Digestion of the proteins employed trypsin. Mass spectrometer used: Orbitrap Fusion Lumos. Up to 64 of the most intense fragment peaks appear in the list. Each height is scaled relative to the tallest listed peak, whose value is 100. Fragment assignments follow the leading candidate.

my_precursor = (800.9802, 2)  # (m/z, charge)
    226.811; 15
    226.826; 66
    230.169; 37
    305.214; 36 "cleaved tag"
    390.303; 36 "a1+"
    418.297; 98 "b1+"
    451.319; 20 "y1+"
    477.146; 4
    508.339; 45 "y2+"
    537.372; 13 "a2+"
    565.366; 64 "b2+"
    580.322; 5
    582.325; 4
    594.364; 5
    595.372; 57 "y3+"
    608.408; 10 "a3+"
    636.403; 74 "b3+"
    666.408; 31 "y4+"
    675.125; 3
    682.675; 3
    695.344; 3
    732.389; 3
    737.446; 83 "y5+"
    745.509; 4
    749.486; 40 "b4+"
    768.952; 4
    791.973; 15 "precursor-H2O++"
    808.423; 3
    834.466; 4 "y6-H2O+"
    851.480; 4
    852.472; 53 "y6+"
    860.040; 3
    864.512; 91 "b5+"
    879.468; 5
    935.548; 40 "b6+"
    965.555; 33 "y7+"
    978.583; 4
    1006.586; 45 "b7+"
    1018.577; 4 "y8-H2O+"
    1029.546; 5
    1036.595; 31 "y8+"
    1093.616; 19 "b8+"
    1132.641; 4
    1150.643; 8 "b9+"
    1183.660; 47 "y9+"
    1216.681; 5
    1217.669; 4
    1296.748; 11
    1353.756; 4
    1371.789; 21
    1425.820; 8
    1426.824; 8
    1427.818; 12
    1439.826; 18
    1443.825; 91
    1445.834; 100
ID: (+304.21)-LFALDAASGK(+304.21)
Match confidence: near certain
Mods: a TMTpro tag on the N-terminus and a TMTpro tag on K10 | Elemental formula: C61[13C]14H123N13[15N]4O20 | Precursor error: -1.4 ppm | Share of listed intensity explained: 68% | Bonds covered: 9 of 9 | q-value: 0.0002 | Neutral mass: 1599.946 Da | Order not shown by the fragments: none